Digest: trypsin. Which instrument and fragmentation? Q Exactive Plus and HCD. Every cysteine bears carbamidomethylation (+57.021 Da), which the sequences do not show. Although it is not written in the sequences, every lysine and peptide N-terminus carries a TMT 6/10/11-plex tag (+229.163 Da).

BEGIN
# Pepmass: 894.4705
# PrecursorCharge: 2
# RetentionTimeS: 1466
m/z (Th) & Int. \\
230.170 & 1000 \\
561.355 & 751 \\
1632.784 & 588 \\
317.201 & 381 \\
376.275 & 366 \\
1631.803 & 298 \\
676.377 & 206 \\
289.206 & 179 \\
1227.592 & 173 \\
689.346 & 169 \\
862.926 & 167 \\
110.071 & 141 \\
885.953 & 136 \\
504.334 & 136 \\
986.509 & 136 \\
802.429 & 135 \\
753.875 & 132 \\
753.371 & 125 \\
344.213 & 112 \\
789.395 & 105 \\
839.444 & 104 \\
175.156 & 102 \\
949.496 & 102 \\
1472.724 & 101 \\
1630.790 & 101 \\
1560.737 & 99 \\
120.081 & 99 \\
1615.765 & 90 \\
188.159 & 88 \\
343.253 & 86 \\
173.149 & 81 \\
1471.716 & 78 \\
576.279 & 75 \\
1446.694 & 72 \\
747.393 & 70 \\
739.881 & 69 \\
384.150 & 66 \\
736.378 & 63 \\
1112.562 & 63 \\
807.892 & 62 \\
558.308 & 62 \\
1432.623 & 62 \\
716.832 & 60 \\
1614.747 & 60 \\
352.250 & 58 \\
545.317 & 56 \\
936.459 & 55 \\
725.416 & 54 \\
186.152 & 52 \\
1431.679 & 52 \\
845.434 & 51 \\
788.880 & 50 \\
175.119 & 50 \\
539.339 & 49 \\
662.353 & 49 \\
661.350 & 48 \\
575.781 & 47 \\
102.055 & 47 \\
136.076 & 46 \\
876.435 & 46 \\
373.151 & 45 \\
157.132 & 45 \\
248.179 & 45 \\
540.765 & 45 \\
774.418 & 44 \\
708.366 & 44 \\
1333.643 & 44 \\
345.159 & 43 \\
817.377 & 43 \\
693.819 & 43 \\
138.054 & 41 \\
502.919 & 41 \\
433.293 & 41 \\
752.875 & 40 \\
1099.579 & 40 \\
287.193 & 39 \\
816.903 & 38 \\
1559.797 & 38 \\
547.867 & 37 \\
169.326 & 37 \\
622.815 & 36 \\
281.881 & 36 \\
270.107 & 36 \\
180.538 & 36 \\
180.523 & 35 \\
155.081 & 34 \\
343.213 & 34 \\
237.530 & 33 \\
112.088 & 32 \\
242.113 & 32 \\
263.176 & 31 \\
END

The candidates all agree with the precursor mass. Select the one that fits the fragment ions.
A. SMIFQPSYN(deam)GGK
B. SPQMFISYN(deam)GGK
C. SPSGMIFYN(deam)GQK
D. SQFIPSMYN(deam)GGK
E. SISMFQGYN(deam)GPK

C, peptide SPSGMIFYN(deam)GQK.

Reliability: 99%
Identified fragments: immonium F = 120.081, immonium Y = 136.076, whole tag = 230.170, internal PSG = 242.113, a1 = 289.206, b1 = 317.201, internal PSGM = 373.151, y1 = 376.275, y2 = 504.334, b4 = 558.308, y3 = 561.355, a5 = 661.350, y4 = 676.377, b5 = 689.346, y11++ = 736.378, b6 = 802.429, y5 = 839.444, precursor-NH3++ = 885.953, b7 = 949.496, y6 = 986.509, y7 = 1099.579, b8 = 1112.562, b9 = 1227.592, y11 = 1471.716, y11 M+1 = 1472.724